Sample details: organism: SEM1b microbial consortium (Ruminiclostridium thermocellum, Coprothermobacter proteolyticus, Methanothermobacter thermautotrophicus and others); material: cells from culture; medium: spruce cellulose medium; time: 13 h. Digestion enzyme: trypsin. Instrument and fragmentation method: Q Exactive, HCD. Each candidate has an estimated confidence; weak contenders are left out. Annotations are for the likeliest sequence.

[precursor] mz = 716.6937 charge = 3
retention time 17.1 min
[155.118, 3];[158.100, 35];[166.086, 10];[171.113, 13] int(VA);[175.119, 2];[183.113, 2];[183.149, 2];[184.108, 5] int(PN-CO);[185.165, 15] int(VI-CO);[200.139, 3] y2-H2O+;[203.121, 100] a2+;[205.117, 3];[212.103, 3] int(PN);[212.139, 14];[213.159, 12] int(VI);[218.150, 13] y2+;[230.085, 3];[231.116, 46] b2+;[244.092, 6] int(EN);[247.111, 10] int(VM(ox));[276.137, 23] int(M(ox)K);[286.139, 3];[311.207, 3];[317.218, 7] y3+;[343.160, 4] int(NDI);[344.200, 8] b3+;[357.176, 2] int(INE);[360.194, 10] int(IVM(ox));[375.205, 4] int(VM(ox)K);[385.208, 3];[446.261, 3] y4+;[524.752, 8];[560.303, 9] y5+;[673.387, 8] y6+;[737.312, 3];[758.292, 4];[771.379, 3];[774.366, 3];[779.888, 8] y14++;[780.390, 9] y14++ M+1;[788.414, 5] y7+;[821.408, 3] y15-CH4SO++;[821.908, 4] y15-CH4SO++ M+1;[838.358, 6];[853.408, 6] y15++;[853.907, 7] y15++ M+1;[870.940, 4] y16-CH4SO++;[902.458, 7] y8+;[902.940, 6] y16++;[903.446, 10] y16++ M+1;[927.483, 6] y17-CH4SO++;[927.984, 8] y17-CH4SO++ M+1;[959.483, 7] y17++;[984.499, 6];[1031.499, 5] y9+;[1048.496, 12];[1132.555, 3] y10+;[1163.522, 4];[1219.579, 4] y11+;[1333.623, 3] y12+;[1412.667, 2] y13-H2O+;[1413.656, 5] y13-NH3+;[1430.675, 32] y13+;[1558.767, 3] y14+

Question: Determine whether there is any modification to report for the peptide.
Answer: Yes, it is modified: oxidation on M5.

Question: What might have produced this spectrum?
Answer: MVIVM(ox)KPNSTENDINEVAK, 99%

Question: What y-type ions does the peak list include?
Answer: y2, y3, y4, y5, y6, y7, y8, y9, y10, y11, y12, y13, y14, y15, y16 and y17.

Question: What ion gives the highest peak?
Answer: Peak m/z 203.121 -> a2+: the first 2 residues (MV), charge 1+, minus CO.

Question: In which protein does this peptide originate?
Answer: Phospho-2-dehydro-3-deoxyheptonate aldolase (Cthe_1795, A3DGD7, Acetivibrio thermocellus), residues 1 to 19.